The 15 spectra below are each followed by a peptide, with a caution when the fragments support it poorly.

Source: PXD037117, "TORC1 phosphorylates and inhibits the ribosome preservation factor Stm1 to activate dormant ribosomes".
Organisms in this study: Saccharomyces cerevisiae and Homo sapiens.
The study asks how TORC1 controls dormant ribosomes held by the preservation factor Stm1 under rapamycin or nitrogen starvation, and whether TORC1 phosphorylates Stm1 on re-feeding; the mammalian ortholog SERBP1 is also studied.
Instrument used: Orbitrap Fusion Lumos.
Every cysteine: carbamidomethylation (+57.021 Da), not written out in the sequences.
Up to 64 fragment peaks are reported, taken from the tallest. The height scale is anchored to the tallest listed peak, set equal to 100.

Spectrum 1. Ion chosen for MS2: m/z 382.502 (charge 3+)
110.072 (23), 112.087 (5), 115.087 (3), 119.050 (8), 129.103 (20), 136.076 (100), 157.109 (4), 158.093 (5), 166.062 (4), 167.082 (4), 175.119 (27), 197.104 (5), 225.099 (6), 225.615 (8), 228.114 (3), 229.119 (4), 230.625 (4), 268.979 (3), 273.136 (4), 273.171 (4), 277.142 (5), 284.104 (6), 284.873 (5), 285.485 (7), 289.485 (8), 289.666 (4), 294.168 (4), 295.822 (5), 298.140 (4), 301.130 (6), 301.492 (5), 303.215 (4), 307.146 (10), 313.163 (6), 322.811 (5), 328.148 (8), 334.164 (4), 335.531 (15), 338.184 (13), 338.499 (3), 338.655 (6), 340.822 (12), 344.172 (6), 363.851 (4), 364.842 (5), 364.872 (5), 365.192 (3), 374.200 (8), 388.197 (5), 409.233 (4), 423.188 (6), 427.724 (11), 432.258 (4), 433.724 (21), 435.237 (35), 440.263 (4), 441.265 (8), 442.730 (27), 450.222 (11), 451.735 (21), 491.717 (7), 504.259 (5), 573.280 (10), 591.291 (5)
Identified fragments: {"175.119": "y1 +R", "338.184": "y2 +Y", "435.237": "y3 +P", "423.188": "y6++ +RSS(+79.97)", "491.717": "y7++ +H", "328.148": "y7+++", "301.130": "b2 +YH", "229.119": "b3++ +R", "157.109": "y1-H2O", "158.093": "y1-NH3", "504.259": "y4-H3PO4", "591.291": "y5-H3PO4", "374.200": "y6-H3PO4++", "442.730": "y7-H3PO4++", "307.146": "b5-H3PO4++", "273.136": "a2", "294.168": "int. HR", "110.072": "imm. H", "112.087": "imm. R-NH3", "136.076": "imm. Y"}
Ranked matches:
1. YHRSS(+79.97)PYR (confidence 85%)
2. YHRS(+79.97)SPYR (confidence 15%)
Matched intensity: 51% | Order not shown by the fragments: S4-S5

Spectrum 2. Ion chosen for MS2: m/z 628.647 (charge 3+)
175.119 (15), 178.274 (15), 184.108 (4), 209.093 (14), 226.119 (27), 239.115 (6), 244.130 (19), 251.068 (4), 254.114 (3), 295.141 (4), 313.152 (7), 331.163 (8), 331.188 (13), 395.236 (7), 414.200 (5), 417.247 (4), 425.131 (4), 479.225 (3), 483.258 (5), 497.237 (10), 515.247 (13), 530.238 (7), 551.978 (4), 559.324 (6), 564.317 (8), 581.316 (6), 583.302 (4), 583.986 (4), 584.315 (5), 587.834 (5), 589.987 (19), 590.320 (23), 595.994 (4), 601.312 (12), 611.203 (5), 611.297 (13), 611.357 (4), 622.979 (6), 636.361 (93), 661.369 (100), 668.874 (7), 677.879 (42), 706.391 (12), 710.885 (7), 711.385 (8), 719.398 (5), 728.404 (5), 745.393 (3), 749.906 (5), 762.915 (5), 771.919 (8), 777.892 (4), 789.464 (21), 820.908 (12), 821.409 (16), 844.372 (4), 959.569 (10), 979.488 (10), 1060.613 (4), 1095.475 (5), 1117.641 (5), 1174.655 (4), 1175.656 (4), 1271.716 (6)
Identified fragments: {"175.119": "y1 +R", "417.247": "y3 +LE", "564.317": "y4 +F", "661.369": "y5 +P", "331.188": "y5++", "789.464": "y6 +K", "395.236": "y6++", "959.569": "y8 +GI", "1060.613": "y9 +T", "1117.641": "y10 +G", "559.324": "y10++", "1174.655": "y11 +G", "587.834": "y11++", "1271.716": "y12 +P", "636.361": "y12++", "820.908": "y15++ +STT(+79.97)", "244.130": "b2 +DK", "331.163": "b3 +S", "1095.475": "b11", "677.879": "y13-H3PO4++", "728.404": "y14-H3PO4++", "771.919": "y15-H3PO4++", "226.119": "b2-H2O", "313.152": "b3-H2O", "414.200": "b4-H2O", "515.247": "b5-H3PO4", "595.994": "precursor-H3PO4+++", "622.979": "precursor-NH3+++", "483.258": "int. PGGTGI", "821.409": "y15++ isotope", "1175.656": "y11 isotope"}
Ranked matches:
1. DKSTT(+79.97)PGGTGIKPFLER (confidence 90%)
2. DKST(+79.97)TPGGTGIKPFLER (confidence 10%)
Matched intensity: 67% | Order not shown by the fragments: D1-K2, T4-T5, G10-I11, L15-E16

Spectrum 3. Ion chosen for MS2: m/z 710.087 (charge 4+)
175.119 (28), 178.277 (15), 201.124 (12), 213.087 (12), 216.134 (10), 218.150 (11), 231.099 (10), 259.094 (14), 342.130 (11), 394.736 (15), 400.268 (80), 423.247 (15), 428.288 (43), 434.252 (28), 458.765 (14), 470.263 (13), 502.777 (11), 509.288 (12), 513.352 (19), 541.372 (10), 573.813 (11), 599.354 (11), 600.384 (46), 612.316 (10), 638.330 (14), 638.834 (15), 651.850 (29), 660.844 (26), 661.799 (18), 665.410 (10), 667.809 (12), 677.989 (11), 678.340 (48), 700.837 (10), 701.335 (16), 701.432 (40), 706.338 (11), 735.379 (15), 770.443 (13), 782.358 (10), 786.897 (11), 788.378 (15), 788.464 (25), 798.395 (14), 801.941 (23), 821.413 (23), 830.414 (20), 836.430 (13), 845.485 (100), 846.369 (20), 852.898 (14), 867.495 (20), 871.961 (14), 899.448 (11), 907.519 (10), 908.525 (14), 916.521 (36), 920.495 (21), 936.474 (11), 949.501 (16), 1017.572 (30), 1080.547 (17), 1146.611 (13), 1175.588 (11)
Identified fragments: {"175.119": "y1 +R", "400.268": "y3 +PK", "513.352": "y4 +I", "600.384": "y5 +S", "701.432": "y6 +T", "788.464": "y7 +S", "394.736": "y7++", "845.485": "y8 +G", "423.247": "y8++", "916.521": "y9 +A", "458.765": "y9++", "1017.572": "y10 +T", "509.288": "y10++", "1146.611": "y11 +E", "573.813": "y11++", "638.330": "y12++ +E", "216.134": "b2 +KS", "949.501": "b8", "1080.547": "b9 +M", "846.369": "b14++", "786.897": "y15-H3PO4++", "830.414": "y16-H3PO4++", "201.124": "int. SI", "213.087": "int. ET-H2O", "231.099": "int. ET", "259.094": "int. EE", "638.834": "y12++ isotope"}
Ranked matches:
1. KSFSKEELMSS(+79.97)DLEETAGSTSIPKR (confidence 85%)
2. KSFSKEELMS(+79.97)SDLEETAGSTSIPKR (confidence 10%)
Matched intensity: 52% | Order not shown by the fragments: K1-S2, F3-L8, S10-L13, P23-K24

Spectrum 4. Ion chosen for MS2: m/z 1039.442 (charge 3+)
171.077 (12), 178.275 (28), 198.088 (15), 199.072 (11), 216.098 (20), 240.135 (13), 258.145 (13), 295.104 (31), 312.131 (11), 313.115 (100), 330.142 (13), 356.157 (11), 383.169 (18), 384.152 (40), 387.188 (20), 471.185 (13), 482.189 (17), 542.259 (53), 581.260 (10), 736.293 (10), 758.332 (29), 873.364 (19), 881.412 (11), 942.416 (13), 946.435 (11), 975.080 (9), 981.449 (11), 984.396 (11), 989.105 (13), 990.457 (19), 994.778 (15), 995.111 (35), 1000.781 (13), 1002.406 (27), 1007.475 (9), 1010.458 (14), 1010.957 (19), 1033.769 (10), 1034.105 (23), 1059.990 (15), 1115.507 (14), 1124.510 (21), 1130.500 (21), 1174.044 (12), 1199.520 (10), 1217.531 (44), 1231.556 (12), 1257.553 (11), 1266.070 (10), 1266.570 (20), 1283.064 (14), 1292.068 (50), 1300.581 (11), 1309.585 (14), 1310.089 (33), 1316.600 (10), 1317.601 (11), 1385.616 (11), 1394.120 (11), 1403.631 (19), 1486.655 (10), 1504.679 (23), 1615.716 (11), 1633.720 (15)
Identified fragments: {"542.259": "y4", "758.332": "y6 +TD", "873.364": "y7 +D", "1002.406": "y8 +E", "1130.500": "y9 +K", "1217.531": "y10 +S", "1316.600": "y11 +V", "1403.631": "y12 +S", "1504.679": "y13 +T", "1633.720": "y14 +E", "881.412": "y15++ +K", "1010.458": "y17++ +EE", "1059.990": "y18++ +V", "1124.510": "y19++ +E", "1174.044": "y20++ +V", "1231.556": "y21++ +D", "216.098": "b2 +QS", "330.142": "b3 +N", "258.145": "y2-H2O", "387.188": "y3-H2O", "984.396": "y8-H2O", "1199.520": "y10-H2O", "1115.507": "y19-H2O++", "1266.070": "y22-H3PO4++", "1309.585": "y23-H3PO4++", "198.088": "b2-H2O", "199.072": "b2-NH3", "312.131": "b3-H2O", "313.115": "b3-NH3", "383.169": "b4-H2O", "384.152": "b4-NH3", "471.185": "b5-NH3", "1385.616": "b13-H3PO4", "1615.716": "b15-H3PO4", "1033.769": "precursor-NH3+++", "1010.957": "y17++ isotope", "1034.105": "precursor-NH3+++ isotope", "1266.570": "y22-H3PO4++ isotope", "1310.089": "y23-H3PO4++ isotope", "1317.601": "y11 isotope"}
Ranked matches:
1. QSNASS(+79.97)DVEVEEKETSVSKEDTDHEEK (confidence 98%)
Matched intensity: 68% | Order not shown by the fragments: Q1-S2, A4-S6, T22-D23, H24-K27

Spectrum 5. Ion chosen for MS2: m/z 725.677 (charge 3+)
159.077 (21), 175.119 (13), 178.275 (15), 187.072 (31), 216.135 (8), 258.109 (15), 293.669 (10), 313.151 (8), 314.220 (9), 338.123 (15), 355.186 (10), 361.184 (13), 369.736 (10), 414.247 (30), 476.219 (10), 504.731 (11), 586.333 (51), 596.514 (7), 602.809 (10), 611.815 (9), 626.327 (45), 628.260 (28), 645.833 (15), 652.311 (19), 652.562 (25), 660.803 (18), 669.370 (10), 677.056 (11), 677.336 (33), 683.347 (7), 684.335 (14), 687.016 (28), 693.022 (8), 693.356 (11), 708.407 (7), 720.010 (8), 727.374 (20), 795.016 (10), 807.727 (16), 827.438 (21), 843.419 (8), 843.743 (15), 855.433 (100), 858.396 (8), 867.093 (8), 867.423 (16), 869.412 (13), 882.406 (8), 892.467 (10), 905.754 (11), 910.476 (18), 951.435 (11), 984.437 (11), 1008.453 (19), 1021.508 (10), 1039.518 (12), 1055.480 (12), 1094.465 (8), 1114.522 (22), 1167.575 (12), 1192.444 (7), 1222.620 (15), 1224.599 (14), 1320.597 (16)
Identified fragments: {"175.119": "y1 +R", "361.184": "y3 +GE", "586.333": "y5 +PK", "293.669": "y5++", "951.435": "y8 +PST(+79.97)", "476.219": "y8++", "1008.453": "y9 +G", "504.731": "y9++", "1320.597": "y12 +PSQ", "660.803": "y12++", "414.247": "b4", "626.327": "b6 +PD", "727.374": "b7 +T", "855.433": "b8 +Q", "1039.518": "b10 +PS", "1167.575": "b11 +Q", "1224.599": "b12 +G", "669.370": "y6-H3PO4", "910.476": "y9-H3PO4", "1222.620": "y12-H3PO4", "611.815": "y12-H3PO4++", "355.186": "b7-H2O++", "1021.508": "b10-H2O", "827.438": "a8", "693.022": "precursor-H3PO4+++", "720.010": "precursor-NH3+++", "159.077": "int. GE-CO", "187.072": "int. GE", "313.151": "int. QPS", "693.356": "precursor-H3PO4+++ isotope"}
Ranked matches:
1. RGSLPDTQPSQGPST(+79.97)PKGER (confidence 95%)
Matched intensity: 56% | Order not shown by the fragments: R1-L4, P5-D6, P9-S10, P13-T15, P16-K17, G18-E19

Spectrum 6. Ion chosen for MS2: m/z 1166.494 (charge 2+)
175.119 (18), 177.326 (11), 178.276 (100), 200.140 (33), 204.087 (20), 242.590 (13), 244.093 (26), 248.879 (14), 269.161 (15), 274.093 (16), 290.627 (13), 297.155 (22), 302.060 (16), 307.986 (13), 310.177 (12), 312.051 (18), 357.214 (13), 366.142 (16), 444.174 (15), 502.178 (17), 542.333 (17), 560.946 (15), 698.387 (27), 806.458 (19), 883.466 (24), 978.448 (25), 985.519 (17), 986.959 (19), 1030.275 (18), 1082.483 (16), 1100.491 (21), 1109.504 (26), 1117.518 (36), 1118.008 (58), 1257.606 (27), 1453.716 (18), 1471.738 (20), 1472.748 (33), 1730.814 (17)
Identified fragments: -
Ranked matches: no confident match

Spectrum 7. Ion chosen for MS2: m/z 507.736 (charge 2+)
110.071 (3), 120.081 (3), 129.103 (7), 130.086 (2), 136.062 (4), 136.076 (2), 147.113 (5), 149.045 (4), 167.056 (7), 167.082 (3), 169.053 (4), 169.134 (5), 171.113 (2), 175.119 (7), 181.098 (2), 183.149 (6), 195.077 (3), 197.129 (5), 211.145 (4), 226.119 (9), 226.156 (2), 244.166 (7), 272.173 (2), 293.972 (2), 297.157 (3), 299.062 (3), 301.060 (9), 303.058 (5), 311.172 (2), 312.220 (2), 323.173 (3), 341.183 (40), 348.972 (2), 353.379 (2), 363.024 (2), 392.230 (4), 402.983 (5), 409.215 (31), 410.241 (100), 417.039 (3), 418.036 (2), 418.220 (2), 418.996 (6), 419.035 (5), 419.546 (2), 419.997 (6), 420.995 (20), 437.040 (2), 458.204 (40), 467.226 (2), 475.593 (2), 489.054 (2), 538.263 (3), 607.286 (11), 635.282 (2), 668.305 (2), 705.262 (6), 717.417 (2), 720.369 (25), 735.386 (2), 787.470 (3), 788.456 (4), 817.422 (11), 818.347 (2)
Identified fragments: {"175.119": "y1 +R", "467.226": "y3 +YE", "538.263": "y4 +A", "705.262": "y5 +S(+79.97)", "818.347": "y6 +L", "458.204": "y7++ +P", "197.129": "b2 +VP", "607.286": "y5-H3PO4", "720.369": "y6-H3PO4", "817.422": "y7-H3PO4", "409.215": "y7-H3PO4++", "169.134": "a2", "136.076": "imm. Y"}
Ranked matches:
1. VPLS(+79.97)AYER (confidence 99%)
Matched intensity: 31% | Order not shown by the fragments: Y6-E7

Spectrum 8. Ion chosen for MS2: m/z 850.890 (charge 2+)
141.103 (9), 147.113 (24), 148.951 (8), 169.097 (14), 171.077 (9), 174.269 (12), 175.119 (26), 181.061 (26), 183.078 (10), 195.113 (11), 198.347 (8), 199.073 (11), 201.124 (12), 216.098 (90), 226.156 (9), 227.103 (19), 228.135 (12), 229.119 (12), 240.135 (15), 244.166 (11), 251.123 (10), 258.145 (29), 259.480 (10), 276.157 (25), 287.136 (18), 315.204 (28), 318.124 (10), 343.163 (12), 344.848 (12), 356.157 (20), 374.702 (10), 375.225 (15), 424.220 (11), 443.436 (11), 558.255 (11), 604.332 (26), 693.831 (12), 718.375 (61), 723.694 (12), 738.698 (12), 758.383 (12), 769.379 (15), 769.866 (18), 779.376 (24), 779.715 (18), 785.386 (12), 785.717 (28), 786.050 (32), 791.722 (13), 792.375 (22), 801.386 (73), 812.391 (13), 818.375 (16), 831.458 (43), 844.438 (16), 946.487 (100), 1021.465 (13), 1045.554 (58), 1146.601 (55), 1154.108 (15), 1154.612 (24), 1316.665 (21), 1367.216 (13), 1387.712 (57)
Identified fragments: {"147.113": "y1 +K", "276.157": "y2 +E", "375.225": "y3 +V", "604.332": "y5 +TQ", "718.375": "y6 +N", "831.458": "y7 +I", "946.487": "y8 +D", "1045.554": "y9 +V", "1146.601": "y10 +T", "216.098": "b2 +SQ", "287.136": "b3 +A", "258.145": "y2-H2O", "1316.665": "y12-H3PO4", "1387.712": "y13-H3PO4", "758.383": "y14-H3PO4++", "199.073": "b2-NH3", "356.157": "b4-H3PO4", "558.255": "b6-H3PO4", "201.124": "int. TV", "228.135": "int. IN", "229.119": "int. DI", "343.163": "int. DIN"}
Ranked matches:
1. SQAS(+79.97)TTVDINTQVEK (confidence 95%)
Matched intensity: 51% | Order not shown by the fragments: S1-Q2, S4-T5, T11-Q12

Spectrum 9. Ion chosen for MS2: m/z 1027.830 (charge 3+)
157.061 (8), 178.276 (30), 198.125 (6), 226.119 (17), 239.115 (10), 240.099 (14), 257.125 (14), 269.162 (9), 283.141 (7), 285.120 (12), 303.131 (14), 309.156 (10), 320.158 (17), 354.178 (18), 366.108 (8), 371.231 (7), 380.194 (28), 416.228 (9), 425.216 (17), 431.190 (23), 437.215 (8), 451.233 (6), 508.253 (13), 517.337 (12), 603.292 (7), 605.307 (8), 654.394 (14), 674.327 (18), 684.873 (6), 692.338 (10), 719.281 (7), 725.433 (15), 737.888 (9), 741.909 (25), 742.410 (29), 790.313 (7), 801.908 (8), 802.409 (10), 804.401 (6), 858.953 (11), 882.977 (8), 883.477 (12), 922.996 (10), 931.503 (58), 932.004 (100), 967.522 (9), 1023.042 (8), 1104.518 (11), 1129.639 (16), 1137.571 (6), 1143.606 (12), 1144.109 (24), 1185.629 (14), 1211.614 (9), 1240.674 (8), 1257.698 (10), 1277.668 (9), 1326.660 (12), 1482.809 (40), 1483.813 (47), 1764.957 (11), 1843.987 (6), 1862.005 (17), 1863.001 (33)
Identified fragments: -
Ranked matches: none found

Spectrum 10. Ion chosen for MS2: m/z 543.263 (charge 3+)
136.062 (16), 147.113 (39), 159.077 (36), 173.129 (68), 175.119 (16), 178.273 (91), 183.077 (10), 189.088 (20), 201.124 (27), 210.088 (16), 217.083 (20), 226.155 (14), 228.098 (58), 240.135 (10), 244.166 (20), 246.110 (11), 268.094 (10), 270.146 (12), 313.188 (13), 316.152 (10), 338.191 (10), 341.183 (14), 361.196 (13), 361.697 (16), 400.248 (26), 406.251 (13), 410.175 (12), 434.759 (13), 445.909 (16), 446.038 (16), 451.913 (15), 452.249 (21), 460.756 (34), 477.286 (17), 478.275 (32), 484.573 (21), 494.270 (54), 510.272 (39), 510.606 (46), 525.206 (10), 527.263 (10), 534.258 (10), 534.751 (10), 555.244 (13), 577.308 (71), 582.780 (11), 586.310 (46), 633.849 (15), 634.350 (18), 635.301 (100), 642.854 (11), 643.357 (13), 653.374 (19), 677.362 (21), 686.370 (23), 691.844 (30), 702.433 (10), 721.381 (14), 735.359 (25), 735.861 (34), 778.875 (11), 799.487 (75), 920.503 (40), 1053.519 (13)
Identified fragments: {"147.113": "y1 +K", "406.251": "y3 +MK", "477.286": "y4 +A", "702.433": "y6 +PK", "799.487": "y7 +P", "400.248": "y7++", "1053.519": "y9 +SS(+79.97)", "527.263": "y9++", "635.301": "y11++ +SE", "691.844": "y12++ +L", "735.359": "y13++ +S", "778.875": "y14++ +S", "159.077": "b2 +AS", "246.110": "b3 +S", "434.759": "y8-H3PO4++", "478.275": "y9-H3PO4++", "582.780": "y10-H2O++", "586.310": "y11-H3PO4++", "642.854": "y12-H3PO4++", "686.370": "y13-H3PO4++", "228.098": "b3-H2O", "341.183": "b4-H2O", "510.606": "precursor-H3PO4+++", "173.129": "int. SL-CO", "189.088": "int. SE-CO", "201.124": "int. SL", "217.083": "int. SE", "226.155": "int. PK", "653.374": "int. PPKAMK", "643.357": "y12-H3PO4++ isotope", "735.861": "y13++ isotope"}
Ranked matches:
1. ASSLSESS(+79.97)PPKAMKK (confidence 95%)
Matched intensity: 55% | Order not shown by the fragments: S5-E6, S7-S8, P10-K11, M13-K14

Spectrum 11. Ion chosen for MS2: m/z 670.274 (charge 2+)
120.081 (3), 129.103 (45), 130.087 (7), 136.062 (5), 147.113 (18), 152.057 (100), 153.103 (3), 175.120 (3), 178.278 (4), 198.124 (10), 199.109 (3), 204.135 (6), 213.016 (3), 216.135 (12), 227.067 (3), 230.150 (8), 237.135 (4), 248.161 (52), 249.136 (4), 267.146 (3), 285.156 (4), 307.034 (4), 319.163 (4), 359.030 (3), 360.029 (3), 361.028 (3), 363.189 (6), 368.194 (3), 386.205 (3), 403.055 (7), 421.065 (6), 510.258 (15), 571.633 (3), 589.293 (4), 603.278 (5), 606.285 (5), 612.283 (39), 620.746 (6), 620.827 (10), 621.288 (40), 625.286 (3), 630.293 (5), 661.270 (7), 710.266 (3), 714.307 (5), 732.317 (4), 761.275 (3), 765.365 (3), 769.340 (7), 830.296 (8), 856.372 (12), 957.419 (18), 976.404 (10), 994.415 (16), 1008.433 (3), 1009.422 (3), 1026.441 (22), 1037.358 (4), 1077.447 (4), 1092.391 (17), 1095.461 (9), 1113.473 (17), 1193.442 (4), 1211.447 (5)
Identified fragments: {"147.113": "y1 +K", "248.161": "y2 +T", "363.189": "y3 +D", "510.258": "y4 +F", "625.286": "y5 +D", "769.340": "y7 +GS", "856.372": "y8 +S", "957.419": "y9 +T", "1211.447": "y11 +SS(+79.97)", "216.135": "b2 +KS", "830.296": "b8", "1092.391": "b10 +FD", "1193.442": "b11 +T", "129.103": "y1-H2O", "130.087": "y1-NH3", "230.150": "y2-H2O", "1026.441": "y10-H3PO4", "1113.473": "y11-H3PO4", "198.124": "b2-H2O", "199.109": "b2-NH3", "285.156": "b3-H3PO4", "386.205": "b4-H3PO4", "732.317": "b8-H3PO4", "994.415": "b10-H3PO4", "1095.461": "b11-H3PO4", "621.288": "precursor-H3PO4++", "661.270": "precursor-H2O++", "120.081": "imm. F"}
Ranked matches:
1. KSS(+79.97)TSGSDFDTK (confidence 90%)
2. KSST(+79.97)SGSDFDTK (confidence 5%)
Matched intensity: 57% | Order not shown by the fragments: G6-S7

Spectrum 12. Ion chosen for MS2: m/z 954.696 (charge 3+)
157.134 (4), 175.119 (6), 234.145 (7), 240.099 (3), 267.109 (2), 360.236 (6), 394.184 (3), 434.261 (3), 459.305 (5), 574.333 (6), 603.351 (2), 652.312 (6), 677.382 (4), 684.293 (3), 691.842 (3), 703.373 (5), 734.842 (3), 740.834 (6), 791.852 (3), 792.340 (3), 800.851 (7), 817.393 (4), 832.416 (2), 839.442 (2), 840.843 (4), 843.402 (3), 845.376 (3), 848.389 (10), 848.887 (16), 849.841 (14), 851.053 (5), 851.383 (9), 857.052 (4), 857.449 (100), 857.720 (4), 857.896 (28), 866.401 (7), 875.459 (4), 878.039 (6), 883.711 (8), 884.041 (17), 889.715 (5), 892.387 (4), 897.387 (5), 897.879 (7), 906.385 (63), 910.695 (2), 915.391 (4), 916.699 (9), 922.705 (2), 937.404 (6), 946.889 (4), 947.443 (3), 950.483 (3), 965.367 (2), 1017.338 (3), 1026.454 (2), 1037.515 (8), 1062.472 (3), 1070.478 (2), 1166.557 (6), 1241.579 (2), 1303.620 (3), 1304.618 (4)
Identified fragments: -
Ranked matches: no confident match

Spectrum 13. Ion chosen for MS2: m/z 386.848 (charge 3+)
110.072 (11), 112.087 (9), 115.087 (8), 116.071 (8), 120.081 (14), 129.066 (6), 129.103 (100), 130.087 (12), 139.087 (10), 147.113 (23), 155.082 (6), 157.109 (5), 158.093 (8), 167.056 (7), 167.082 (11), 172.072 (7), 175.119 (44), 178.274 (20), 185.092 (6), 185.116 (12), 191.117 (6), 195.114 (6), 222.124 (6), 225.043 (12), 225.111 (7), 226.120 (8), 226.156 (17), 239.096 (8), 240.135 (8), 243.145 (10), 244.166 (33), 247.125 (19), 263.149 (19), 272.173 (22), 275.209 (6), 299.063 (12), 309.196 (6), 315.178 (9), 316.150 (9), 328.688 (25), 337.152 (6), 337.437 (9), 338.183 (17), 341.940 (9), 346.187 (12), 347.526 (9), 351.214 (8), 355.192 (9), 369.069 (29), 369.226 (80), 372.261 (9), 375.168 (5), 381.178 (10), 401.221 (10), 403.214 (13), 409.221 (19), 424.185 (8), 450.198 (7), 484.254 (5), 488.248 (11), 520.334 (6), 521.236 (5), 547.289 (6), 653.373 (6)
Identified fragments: -
Ranked matches: none found

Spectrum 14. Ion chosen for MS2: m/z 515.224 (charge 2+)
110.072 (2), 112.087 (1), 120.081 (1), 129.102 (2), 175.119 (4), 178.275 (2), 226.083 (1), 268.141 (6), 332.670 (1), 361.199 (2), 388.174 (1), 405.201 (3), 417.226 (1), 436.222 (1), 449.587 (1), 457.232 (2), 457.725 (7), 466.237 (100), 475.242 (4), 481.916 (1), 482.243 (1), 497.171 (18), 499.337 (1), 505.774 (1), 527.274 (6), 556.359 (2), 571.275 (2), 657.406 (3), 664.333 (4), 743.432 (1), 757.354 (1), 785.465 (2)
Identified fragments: -
Ranked matches: unassigned

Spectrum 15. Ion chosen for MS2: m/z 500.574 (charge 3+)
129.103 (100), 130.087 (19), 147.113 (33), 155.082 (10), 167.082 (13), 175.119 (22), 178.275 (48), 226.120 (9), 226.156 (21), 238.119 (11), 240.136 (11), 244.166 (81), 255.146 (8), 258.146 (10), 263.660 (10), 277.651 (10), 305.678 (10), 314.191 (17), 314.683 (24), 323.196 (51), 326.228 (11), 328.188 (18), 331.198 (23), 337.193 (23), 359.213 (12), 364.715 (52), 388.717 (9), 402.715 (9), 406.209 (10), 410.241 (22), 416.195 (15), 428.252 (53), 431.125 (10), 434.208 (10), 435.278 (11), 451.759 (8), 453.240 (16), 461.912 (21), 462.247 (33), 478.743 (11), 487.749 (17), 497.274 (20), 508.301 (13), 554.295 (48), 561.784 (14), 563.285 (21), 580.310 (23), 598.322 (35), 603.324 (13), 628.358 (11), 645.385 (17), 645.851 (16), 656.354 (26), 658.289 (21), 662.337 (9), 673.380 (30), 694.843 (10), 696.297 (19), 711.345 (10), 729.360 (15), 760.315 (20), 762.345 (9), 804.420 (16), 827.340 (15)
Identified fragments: {"147.113": "y1 +K", "244.166": "y2 +P", "331.198": "y3 +S", "428.252": "y4 +P", "696.297": "y6 +TS(+79.97)", "827.340": "y7 +M", "263.660": "b5++", "673.380": "b6 +F", "337.193": "b6++", "804.420": "b7 +M", "402.715": "b7++", "453.240": "b8++ +T", "129.103": "y1-H2O", "130.087": "y1-NH3", "226.156": "y2-H2O", "410.241": "y4-H2O", "497.274": "y5-H3PO4", "598.322": "y6-H3PO4", "729.360": "y7-H3PO4", "508.301": "b5-H2O", "255.146": "b5-NH3++", "656.354": "b6-NH3", "328.188": "b6-H2O++", "487.749": "b9-H3PO4++", "645.385": "a6"}
Ranked matches:
1. KRGPSFMTS(+79.97)PSPK (confidence 98%)
Matched intensity: 49% | Order not shown by the fragments: K1-S5